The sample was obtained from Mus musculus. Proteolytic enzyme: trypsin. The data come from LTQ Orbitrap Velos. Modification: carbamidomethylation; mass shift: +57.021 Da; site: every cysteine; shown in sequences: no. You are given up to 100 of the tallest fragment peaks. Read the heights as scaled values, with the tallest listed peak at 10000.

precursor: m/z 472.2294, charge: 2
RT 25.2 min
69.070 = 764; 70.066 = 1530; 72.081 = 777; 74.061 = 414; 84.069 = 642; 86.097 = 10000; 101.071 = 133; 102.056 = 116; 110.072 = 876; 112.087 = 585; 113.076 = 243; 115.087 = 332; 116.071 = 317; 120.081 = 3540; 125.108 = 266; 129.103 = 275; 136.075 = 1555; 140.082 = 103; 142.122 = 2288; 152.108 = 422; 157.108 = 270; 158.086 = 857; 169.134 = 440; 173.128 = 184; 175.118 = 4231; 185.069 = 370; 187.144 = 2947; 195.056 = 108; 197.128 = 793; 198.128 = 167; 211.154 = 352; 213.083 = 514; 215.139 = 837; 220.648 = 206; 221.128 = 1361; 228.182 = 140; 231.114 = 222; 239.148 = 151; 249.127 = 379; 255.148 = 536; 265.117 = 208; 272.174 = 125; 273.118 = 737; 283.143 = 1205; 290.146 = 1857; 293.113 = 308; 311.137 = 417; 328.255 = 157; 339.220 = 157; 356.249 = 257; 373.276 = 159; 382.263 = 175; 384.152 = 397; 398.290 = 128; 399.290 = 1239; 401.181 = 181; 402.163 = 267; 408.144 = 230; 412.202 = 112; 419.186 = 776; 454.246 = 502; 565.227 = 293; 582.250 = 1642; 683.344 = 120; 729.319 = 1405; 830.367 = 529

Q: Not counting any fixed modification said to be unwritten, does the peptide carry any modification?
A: Nope.

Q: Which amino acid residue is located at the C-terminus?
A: Arginine, R.

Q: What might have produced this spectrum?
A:
  ITFYEDR | 0.99

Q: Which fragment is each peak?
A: 175.118 = y1, 290.146 = y2, 419.186 = y3, 582.250 = y4, 729.319 = y5, 830.367 = y6, 215.139 = b2, 157.108 = y1-H2O, 273.118 = y2-NH3, 401.181 = y3-H2O, 402.163 = y3-NH3, 565.227 = y4-NH3, 197.128 = b2-H2O, 187.144 = a2, 265.117 = YE-CO internal, 283.143 = FY-CO internal, 293.113 = YE internal, 311.137 = FY internal, 74.061 = imm(T), 86.097 = imm(L/I), 102.056 = imm(E), 112.087 = imm(R-NH3), 120.081 = imm(F), 136.075 = imm(Y)

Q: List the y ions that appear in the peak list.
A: y1, y2, y3, y4, y5 and y6.

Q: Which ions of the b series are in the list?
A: b2.